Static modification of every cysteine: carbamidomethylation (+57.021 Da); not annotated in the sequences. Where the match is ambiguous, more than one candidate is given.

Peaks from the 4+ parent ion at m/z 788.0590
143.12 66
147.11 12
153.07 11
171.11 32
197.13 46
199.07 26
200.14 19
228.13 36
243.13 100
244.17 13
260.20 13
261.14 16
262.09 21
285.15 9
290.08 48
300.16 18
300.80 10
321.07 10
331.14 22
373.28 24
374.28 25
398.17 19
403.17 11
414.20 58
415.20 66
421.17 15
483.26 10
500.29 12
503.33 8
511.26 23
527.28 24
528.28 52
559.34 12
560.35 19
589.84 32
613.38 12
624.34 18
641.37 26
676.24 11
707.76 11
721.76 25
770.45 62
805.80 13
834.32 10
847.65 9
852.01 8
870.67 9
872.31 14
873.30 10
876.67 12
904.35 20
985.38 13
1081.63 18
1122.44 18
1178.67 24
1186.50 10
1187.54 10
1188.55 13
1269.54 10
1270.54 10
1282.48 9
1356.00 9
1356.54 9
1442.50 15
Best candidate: AVCCEDHIHCCPAGFQCHTETGTCEL (confidence 90%)
Mods: only the fixed ones
Theoretical neutral mass: 3148.2024 Da
Precursor error: +1.4 ppm
Protein match: Progranulin (Grn, P23785)
Location: 309-334
Species: Rattus norvegicus
Measured neutral mass: 3148.207 Da
Order not shown by the fragments: A1-V2, C4-H7, P12-A13, F15-G22, E25-L26
Fragment matches:
mz,ion
143.12,a2
171.11,b2
243.13,y2-H2O
261.14,y2
331.14,b3
403.17,y3-H2O
421.17,y3
721.76,b11 2+
805.80,b13 2+
834.32,b14 2+
872.31,b7
876.67,b22 3+
985.38,b8
1122.44,b9
1282.48,b10
1356.00,b23-H2O 2+
1356.54,b23-NH3 2+
1442.50,b11

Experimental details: Sample species: Rattus norvegicus. Conditions of this sample: strain: Sprague-Dawley; material: liver; treatment: none (standard diet alone); dose: 0 mg/kg body weight; medium: standard diet; time: 12 weeks. Cleaved with trypsin. Instrument = Q Exactive; fragmentation = HCD.